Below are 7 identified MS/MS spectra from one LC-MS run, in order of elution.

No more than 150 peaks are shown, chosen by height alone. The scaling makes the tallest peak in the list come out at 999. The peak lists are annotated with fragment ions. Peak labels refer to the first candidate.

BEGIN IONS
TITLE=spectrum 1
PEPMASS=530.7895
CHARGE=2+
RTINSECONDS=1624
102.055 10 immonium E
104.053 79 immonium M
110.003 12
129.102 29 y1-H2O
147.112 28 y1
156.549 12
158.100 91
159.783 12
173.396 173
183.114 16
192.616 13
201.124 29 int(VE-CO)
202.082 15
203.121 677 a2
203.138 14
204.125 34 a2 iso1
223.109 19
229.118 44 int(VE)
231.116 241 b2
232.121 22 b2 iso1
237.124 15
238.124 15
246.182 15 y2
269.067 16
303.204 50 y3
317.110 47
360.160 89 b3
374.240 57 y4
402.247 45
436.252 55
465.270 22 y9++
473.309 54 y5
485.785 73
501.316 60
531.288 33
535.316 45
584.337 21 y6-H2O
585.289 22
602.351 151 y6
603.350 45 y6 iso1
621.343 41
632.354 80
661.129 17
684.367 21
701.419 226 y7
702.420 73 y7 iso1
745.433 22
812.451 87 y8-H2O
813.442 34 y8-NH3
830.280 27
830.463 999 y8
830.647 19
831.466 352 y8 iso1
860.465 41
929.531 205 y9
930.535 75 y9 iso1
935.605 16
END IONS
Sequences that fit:
- MVEVEVAGVK: 99%
Precursor error: +1.0 ppm
Protein's organism: Ferrimicrobium acidiphilum
Measured neutral mass: 1059.564 Da

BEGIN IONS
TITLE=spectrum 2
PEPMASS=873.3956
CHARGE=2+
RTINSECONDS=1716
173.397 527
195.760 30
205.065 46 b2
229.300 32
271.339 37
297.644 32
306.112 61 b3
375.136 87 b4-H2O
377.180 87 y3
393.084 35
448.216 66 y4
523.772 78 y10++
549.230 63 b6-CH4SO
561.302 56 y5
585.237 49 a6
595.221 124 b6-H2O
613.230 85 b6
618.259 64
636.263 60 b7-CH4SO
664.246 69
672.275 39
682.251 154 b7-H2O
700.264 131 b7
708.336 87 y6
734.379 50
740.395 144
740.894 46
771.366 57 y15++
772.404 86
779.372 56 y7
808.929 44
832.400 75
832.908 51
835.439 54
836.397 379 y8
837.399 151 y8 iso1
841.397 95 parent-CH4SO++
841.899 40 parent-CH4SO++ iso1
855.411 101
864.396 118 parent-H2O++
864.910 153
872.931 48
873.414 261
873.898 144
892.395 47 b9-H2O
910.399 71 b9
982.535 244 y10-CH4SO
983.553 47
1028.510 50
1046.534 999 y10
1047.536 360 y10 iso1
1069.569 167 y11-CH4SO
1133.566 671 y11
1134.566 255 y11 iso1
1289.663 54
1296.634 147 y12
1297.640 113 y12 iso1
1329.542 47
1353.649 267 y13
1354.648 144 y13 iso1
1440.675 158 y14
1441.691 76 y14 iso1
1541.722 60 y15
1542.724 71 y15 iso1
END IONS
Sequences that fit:
- GM[+15.9949]TSGYSPIGAM[+15.9949]LASDR: 99%
Precursor error: +0.4 ppm
Protein's organism: Ferrimicrobium acidiphilum
Measured neutral mass: 1744.777 Da

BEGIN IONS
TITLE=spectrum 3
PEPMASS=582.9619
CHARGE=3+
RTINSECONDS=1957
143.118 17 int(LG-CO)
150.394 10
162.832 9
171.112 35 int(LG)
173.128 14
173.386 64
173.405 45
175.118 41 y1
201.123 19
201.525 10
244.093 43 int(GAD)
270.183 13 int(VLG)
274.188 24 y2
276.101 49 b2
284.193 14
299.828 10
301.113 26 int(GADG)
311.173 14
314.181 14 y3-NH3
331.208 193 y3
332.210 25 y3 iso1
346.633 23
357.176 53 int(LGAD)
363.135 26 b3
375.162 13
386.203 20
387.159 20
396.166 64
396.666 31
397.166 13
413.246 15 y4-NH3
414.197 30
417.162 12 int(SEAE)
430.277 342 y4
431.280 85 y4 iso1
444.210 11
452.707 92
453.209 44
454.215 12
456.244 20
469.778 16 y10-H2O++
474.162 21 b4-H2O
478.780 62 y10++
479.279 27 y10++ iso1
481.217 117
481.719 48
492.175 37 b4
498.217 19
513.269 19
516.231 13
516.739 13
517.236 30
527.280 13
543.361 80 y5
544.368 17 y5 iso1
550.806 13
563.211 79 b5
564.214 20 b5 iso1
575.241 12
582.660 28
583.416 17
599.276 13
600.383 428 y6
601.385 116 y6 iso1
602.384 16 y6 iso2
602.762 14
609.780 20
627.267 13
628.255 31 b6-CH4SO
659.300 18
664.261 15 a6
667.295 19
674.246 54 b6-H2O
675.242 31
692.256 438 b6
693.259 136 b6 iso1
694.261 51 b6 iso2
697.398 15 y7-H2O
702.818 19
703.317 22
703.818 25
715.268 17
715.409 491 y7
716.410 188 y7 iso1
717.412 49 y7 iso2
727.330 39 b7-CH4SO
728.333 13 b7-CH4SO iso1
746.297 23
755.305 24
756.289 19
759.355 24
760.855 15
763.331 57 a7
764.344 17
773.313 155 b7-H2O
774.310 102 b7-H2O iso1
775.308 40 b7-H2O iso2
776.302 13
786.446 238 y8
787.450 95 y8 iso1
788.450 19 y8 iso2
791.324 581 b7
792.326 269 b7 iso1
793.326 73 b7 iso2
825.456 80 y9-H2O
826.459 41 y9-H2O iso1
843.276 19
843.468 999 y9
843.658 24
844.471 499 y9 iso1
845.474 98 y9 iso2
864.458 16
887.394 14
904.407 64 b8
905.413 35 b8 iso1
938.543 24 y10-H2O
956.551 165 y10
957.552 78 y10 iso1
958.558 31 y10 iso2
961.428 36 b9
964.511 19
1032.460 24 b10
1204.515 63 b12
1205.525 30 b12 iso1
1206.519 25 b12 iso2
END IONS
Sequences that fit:
- M[+15.9949]QSEAEVLGADGIVGVR: 99%
Precursor error: +1.2 ppm
Protein's organism: Ferrimicrobium acidiphilum
Measured neutral mass: 1745.864 Da

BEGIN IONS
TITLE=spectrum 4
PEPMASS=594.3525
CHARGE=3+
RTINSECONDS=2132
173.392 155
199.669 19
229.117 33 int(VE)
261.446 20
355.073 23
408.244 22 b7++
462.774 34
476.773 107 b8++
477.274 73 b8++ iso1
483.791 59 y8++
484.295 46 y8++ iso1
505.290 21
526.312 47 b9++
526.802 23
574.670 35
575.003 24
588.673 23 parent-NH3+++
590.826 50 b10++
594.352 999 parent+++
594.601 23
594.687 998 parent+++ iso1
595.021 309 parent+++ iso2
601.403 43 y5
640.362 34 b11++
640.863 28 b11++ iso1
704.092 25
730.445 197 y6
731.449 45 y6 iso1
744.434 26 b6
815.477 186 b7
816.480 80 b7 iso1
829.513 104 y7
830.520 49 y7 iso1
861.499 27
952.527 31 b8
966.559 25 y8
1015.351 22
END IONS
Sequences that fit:
- RPYLTLAHVEVLLTR: 90%
Precursor error: -0.2 ppm
Protein's organism: Ferrimicrobium acidiphilum
Measured neutral mass: 1780.036 Da

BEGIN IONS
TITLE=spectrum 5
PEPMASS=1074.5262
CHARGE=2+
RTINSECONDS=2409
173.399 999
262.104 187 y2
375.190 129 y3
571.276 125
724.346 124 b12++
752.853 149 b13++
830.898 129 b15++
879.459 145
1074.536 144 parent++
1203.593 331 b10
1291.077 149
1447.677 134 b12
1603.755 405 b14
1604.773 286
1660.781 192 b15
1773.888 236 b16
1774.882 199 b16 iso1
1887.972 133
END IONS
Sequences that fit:
- LYDELRDNLADEGVGLINE: 90%
Precursor error: -0.2 ppm
Protein's organism: Ferrimicrobium acidiphilum
Measured neutral mass: 2147.038 Da

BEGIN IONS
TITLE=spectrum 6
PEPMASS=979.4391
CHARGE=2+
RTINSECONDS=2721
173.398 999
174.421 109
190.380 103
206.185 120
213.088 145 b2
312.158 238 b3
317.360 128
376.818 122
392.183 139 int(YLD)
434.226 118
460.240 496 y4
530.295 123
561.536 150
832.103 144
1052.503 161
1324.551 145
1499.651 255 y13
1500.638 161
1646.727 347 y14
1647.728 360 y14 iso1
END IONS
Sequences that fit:
- DPVFDDAFAEYLDPTDK: 90%
Precursor error: +0.4 ppm
Protein's organism: Ferrimicrobium acidiphilum
Measured neutral mass: 1956.864 Da

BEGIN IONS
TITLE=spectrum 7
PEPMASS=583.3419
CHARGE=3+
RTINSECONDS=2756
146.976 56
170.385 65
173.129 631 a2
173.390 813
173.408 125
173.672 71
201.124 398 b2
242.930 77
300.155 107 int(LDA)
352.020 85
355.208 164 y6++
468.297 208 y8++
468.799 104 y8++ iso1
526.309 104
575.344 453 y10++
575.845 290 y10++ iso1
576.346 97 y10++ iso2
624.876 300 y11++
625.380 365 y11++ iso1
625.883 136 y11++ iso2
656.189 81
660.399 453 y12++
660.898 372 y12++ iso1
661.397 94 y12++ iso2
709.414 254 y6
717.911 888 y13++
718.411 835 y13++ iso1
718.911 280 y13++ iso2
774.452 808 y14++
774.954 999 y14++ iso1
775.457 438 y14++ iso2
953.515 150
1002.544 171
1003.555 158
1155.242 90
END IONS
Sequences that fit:
- SLLDAVVDLIPSPRPR: 90%
Precursor error: +2.7 ppm
Protein's organism: Ferrimicrobium acidiphilum
Measured neutral mass: 1747.004 Da

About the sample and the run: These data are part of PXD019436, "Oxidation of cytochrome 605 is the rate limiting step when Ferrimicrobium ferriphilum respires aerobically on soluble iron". Sample source (organism): Ferrimicrobium acidiphilum DSM 19497. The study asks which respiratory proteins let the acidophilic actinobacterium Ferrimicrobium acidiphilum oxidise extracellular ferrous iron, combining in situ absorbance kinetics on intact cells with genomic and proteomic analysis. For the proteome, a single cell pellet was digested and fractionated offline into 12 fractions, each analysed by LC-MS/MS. For digestion, trypsin was used. Acquired on Orbitrap Fusion with HCD.